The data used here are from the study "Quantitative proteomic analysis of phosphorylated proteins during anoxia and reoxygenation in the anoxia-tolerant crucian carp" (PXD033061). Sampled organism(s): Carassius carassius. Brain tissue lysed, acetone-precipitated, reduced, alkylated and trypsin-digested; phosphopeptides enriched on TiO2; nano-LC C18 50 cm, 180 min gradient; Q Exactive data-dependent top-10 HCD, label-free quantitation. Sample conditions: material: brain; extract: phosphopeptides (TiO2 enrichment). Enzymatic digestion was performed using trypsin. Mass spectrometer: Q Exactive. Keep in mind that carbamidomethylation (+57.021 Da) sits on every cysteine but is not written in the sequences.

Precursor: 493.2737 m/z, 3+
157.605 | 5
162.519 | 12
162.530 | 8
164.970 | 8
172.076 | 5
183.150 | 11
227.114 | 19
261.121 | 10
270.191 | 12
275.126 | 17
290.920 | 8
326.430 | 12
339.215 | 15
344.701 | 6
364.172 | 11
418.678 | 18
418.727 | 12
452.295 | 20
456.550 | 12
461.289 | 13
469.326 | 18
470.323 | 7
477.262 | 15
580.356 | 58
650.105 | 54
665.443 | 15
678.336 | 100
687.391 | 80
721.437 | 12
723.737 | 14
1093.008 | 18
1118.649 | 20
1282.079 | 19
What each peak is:
y2: 227.114
b2: 270.191
int. HH: 275.126
b3-H3PO4: 339.215
y3: 364.172
b4-H3PO4: 452.295
int. PILH: 461.289
y4: 477.262
b5-H3PO4: 580.356
b5: 678.336
y6: 687.391
Proposed peptide: RLS[Phospho]LQLPILHHA
How sure: 99%
Molecular formula: C64H109N20O18P
Mass error: +1.8 ppm
Cleavages seen: 6 of 11
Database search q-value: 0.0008